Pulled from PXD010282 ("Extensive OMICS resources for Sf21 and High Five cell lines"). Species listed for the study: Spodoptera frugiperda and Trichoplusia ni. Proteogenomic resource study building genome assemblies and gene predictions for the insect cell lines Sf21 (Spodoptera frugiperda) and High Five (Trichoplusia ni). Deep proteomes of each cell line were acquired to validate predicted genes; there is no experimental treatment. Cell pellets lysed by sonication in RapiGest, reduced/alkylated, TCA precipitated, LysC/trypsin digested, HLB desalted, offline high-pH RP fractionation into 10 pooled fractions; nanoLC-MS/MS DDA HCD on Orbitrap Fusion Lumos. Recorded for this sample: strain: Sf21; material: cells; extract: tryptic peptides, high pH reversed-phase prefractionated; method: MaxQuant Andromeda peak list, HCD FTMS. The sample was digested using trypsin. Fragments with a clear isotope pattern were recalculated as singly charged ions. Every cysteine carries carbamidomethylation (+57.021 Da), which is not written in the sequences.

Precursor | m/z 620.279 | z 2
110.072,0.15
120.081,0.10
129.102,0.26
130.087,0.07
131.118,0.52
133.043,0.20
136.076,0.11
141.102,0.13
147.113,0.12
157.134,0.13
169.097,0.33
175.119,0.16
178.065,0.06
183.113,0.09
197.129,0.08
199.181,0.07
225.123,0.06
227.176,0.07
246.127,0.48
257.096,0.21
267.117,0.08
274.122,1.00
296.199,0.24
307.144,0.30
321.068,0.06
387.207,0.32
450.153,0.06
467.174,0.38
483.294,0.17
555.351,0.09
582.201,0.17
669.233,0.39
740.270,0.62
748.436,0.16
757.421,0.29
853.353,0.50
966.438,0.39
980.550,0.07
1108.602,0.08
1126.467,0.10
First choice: ICLLASDCCK
Estimated confidence: 99%
Could also be: none
PTMs: only the fixed ones | Elemental formula: C49H86N14O17S3 | Explained intensity: 62% | Measured neutral mass: 1238.543 Da
Interpreted peaks: 274.122 (b2) | 740.270 (y6) | 853.353 (y7) | 246.127 (a2) | 966.438 (y8) | 669.233 (y5) | 467.174 (y3) | 387.207 (b3) | 307.144 (y2) | 129.102 (y1-H2O) | 133.043 (imm(C(cam))) | 582.201 (y4) | 147.113 (y1) | 1126.467 (y9) | 199.181 (int LL-CO) | 227.176 (int LL) | 130.087 (y1-NH3) | 321.068 (int CC)